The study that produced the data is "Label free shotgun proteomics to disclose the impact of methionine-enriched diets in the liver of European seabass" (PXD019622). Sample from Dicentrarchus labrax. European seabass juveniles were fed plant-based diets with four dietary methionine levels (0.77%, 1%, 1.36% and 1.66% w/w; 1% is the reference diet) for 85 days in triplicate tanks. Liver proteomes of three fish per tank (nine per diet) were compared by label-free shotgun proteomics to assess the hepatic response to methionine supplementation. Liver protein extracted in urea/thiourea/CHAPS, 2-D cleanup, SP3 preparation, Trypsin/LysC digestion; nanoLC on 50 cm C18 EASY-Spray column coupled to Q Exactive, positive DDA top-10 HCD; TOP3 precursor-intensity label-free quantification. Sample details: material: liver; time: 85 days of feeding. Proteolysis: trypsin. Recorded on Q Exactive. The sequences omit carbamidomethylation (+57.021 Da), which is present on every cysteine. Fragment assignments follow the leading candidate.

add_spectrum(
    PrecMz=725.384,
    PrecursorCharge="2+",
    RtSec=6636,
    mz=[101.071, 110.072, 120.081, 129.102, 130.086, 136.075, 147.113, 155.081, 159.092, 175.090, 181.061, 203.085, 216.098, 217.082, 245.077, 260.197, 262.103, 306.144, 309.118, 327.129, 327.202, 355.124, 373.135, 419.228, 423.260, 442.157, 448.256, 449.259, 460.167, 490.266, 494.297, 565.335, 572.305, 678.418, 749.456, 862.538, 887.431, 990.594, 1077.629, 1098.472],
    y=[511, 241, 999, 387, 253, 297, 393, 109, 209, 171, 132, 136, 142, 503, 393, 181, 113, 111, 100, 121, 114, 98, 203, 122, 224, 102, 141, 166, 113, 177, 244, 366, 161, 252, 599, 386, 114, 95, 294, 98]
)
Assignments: 147.113 is y1, 260.197 is y2, 423.260 is y3, 494.297 is y4, 565.335 is y5, 678.418 is y6, 749.456 is y7, 862.538 is y8, 990.594 is y9, 1077.629 is y10, 245.077 is b2, 373.135 is b3, 460.167 is b4, 129.102 is y1-H2O, 130.086 is y1-NH3, 355.124 is b3-H2O, 442.157 is b4-H2O, 217.082 is a2, 216.098 is QS internal, 306.144 is AAY internal, 327.202 is AIAA internal, 419.228 is IAAY internal, 101.071 is imm Q, 136.075 is imm Y
Sequence: DEQSQLAIAAYLK
Match probability: 0.99
Explained intensity: 67%
Backbone bonds with an ion: 11 of 12
Protein: Eukaryotic translation initiation factor 3 subunit A (EIF3A, A0A8C4EDK6)
Organism: Dicentrarchus labrax
Neutral mass: 1448.753 Da
Stretches of unproven order: D1-E2